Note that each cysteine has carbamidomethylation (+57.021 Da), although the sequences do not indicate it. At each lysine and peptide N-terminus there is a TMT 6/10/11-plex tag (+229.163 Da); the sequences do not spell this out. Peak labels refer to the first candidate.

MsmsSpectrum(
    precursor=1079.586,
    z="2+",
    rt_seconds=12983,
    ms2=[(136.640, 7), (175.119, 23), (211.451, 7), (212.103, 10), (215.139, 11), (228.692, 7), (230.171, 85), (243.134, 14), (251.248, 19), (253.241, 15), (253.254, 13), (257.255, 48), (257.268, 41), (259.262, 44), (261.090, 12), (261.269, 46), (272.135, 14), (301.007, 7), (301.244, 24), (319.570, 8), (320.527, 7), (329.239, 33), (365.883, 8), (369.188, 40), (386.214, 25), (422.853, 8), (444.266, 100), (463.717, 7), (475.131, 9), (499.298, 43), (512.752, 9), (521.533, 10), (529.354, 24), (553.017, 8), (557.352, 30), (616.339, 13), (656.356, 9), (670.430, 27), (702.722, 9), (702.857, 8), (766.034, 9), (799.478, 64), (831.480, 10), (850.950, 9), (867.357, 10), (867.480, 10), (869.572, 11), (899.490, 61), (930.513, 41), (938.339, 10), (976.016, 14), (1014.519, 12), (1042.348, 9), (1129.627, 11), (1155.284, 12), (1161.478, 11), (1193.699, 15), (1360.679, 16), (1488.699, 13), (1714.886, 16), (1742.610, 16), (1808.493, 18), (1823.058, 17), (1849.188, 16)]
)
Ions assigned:
| m/z | ion |
|---|---|
| 175.119 | y1 |
| 386.214 | y3 |
| 499.298 | y4 |
| 899.490 | y8 |
| 1014.519 | y9 |
| 1714.886 | y15 |
| 329.239 | b1 |
| 444.266 | b2 |
| 557.352 | b3 |
| 670.430 | b4 |
| 799.478 | b5 |
| 930.513 | b6 |
| 272.135 | y2-NH3 |
| 369.188 | y3-NH3 |
| 301.244 | a1 |
| 529.354 | a3 |
| 212.103 | int(PN) |
| 215.139 | int(IT) |
| 243.134 | int(LE) |
| 261.090 | int(EM) |
| 230.171 | cleaved tag |
Sequence: VDLLEMITDSAIEIPNR, 0.99
Modifications: only the fixed ones
Explained intensity: 54%
Bond coverage: 11 of 16
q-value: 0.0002
Protein: Phospholipid scramblase (MGAL_10B061558, A0A8B6GFD8)
Location: 48-64
Stretches of unproven order: I7-T8, S10-E13, P15-N16

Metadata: Taxonomy: Mytilus galloprovincialis. Experimental condition: material: oocytes; multiplexed conditions: seawater control, DMSO 1.5 M, ethylene glycol 1.5 M, each cryoprotectant with flash freezing or monitored slow freezing; fraction: 5. The protease used was trypsin. Mass spectrometer used: LTQ Orbitrap Elite.